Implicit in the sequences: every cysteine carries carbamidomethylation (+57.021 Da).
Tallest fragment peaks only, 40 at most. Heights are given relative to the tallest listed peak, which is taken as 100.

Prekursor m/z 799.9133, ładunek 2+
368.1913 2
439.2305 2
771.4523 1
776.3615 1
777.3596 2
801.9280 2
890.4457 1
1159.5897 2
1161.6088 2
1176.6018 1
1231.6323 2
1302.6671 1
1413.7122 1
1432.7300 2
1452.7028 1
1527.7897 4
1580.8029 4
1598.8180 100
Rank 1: APQAAGK(+86.04)IHTDFEK
Conf.: 35%
Competing matches: anything else (prob. 65%)
Neutral mass: 1597.812 Da
Identified fragments:
776.36	y6
1231.63	y10
1302.67	y11
1527.79	y13
368.19	b4
439.23	b5
1176.60	b11
1452.70	b13
1413.71	y12-NH3
1159.59	b11-NH3
1598.82	prec

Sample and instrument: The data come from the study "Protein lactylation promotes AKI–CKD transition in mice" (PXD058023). This sample is of Mus musculus origin. Sample conditions: material: kidney. The sample was digested using trypsin. MS instrument: timsTOF Pro. Peaks come from MaxQuant's processed lists, in which most multiply charged fragments are given as 1+.